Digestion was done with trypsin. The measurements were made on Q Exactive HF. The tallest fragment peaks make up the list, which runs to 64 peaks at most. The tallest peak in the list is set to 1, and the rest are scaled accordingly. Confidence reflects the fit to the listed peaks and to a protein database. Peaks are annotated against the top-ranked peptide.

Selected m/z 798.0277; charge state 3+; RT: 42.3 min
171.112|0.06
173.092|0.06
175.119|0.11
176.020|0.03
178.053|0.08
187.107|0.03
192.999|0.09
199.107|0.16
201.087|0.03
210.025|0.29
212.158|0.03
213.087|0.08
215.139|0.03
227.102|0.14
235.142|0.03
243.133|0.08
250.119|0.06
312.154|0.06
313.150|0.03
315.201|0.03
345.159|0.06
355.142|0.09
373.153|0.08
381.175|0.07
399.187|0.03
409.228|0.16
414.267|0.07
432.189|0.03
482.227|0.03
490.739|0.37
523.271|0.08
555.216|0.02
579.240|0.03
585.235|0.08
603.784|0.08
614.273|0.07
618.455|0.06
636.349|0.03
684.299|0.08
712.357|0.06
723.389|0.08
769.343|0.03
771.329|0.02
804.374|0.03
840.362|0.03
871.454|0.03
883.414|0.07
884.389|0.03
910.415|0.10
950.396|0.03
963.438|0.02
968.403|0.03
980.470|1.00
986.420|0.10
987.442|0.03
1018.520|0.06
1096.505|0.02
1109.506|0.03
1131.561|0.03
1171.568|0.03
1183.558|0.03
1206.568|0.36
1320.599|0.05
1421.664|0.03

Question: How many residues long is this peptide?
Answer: The peptide is 21 residues long.

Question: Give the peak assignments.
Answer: int. PT-CO 171.112, a2 173.092, y1 175.119, int. VS 187.107, int. PT 199.107, b2 201.087, int. PD 213.087, int. PE 227.102, int. PDV 312.154, int. TNP 313.150, int. PTC[+71.0371]-H2O 355.142, int. PTC[+71.0371] 373.153, b4-H2O 381.175, b4 399.187, y3 409.228, y8-NH3++ 482.227, y8++ 490.739, y4 523.271, b5-H2O 555.216, int. PTC[+71.0371]PD 585.235, y10++ 603.784, int. PDVSTN 614.273, y5 636.349, int. PTC[+71.0371]PDV 684.299, y6 723.389, y14++ 804.374, y7 883.414, b8 884.389, y16++ 910.415, y8-NH3 963.438, y8 980.470, y19++ 1096.505, y9 1109.506, y10 1206.568, y11 1320.599, y12 1421.664

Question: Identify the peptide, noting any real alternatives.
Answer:
  EAPTC[+71.0371]PDVSTNPEPC[+57.0215]SLNPHR - fairly high

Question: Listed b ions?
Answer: b2, b4 and b8.

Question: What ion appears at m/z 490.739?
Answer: At m/z 490.739: y8++, corresponding to the last 8 residues (PCSLNPHR), charge 2+.

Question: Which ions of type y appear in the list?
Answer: y1, y3, y4, y5, y6, y7, y8, y9, y10, y11, y12, y14, y16 and y19.